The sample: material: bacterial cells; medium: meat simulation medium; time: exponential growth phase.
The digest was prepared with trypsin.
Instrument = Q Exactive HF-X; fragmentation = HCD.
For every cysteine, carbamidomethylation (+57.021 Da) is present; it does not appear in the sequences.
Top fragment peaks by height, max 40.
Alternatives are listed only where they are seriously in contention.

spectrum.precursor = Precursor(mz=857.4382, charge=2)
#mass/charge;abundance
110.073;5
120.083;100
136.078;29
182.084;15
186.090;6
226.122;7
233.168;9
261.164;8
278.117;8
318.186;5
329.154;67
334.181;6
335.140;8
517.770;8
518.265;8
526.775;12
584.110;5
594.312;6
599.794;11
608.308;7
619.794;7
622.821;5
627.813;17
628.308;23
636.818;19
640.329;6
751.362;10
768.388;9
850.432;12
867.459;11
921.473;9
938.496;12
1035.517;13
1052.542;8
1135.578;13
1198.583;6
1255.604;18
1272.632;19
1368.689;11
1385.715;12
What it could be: {"QFLNHQVANYGLFY": 0.99}
Intensity explained: 92%; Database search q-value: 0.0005; Specificity: one end was not made by the enzyme
Ion assignments:
imm. H	110.073
imm. F	120.083
imm. Y	136.078
y1	182.084
internal AN	186.090
internal FL-CO	233.168
internal FL	261.164
internal NY	278.117
internal GLF	318.186
y2	329.154
internal YGL	334.181
internal NYG	335.140
b9-H2O^2	517.770
b9-NH3^2	518.265
b9^2	526.775
b10-NH3^2	599.794
b10^2	608.308
b11-H2O^2	627.813
b11-NH3^2	628.308
b11^2	636.818
b5	640.329
b6-NH3	751.362
b6	768.388
b7-NH3	850.432
b7	867.459
b8-NH3	921.473
b8	938.496
b9-NH3	1035.517
b9	1052.542
b10-NH3	1198.583
b11-NH3	1255.604
b11	1272.632
b12-NH3	1368.689
b12	1385.715